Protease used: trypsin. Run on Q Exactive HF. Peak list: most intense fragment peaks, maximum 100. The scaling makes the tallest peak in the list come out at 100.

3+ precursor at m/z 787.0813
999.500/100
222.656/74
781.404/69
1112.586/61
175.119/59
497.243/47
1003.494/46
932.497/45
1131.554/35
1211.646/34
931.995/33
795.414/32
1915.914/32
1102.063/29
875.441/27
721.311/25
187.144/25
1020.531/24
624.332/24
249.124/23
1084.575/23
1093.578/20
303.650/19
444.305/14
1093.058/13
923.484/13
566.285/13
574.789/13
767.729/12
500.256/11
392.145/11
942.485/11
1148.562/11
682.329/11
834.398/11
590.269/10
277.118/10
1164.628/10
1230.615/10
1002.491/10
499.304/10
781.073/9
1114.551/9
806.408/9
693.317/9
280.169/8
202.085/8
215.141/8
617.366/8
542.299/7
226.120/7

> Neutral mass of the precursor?
2358.222 Da, calculated as (m/z − 1.00728) × 3.

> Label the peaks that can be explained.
{"y1": 175.119, "y3": 444.305, "y3++": 222.656, "y4++": 280.169, "y9": 1020.531, "y10": 1148.562, "y10++": 574.789, "y11++": 624.332, "y17++": 931.995, "y20++": 1102.063, "b4": 497.243, "b4++": 249.124, "b6": 682.329, "b7": 795.414, "b8": 942.485, "b9": 999.500, "b9++": 500.256, "b10": 1112.586, "b11": 1211.646, "b18": 1915.914, "b20++": 1093.058, "y4-NH3": 542.299, "y7-NH3": 875.441, "y9-NH3": 1003.494, "y10-NH3": 1131.554, "y10-NH3++": 566.285, "y11-NH3": 1230.615, "y17-NH3++": 923.484, "precursor-H2O+++": 781.073, "precursor-NH3+++": 781.404, "PQ internal": 226.120, "FE internal": 277.118, "FED internal": 392.145, "y17++ M+1": 932.497}

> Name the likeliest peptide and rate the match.
RPQDQGLFGIVQGAGFEDLRR [confident]